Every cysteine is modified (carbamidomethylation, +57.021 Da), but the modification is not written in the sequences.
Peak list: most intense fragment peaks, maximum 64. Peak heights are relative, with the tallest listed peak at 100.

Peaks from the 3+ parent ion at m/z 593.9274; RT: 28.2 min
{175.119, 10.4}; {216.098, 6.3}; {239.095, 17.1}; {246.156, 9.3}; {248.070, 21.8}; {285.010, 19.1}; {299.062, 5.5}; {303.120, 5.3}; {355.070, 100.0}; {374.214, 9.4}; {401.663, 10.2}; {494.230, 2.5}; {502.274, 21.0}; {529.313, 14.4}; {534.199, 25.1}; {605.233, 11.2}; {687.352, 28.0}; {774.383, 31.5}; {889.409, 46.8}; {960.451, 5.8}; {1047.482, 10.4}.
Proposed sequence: SCSQAAQSADSGQQQAR
Assignment confidence: very strong, 99%
Calculated monoisotopic mass: 1778.7602 Da
Share of listed intensity explained: 58%
Cleavages seen: 12 of 16
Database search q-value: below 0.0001
Protein: Methyl-accepting chemotaxis transducer (PP_0584, Q88QB0)
Assignments: 175.12 [y1], 246.16 [y2], 374.21 [y3], 502.27 [y4], 687.35 [y6], 774.38 [y7], 889.41 [y8], 960.45 [y9], 1047.48 [y10], 248.07 [b2], 534.20 [b5], 605.23 [b6], 216.10 [internal SQ]

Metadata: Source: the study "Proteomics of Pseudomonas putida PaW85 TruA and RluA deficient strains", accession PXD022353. Species: Pseudomonas putida KT2440. Experimental condition: strain: PaW85 (KT2440 isogenic); material: whole cells; genotype: wild type; medium: M9 glucose + casamino acids; time: mid-log phase. Cleaved with trypsin. The spectra were recorded on LTQ Orbitrap XL.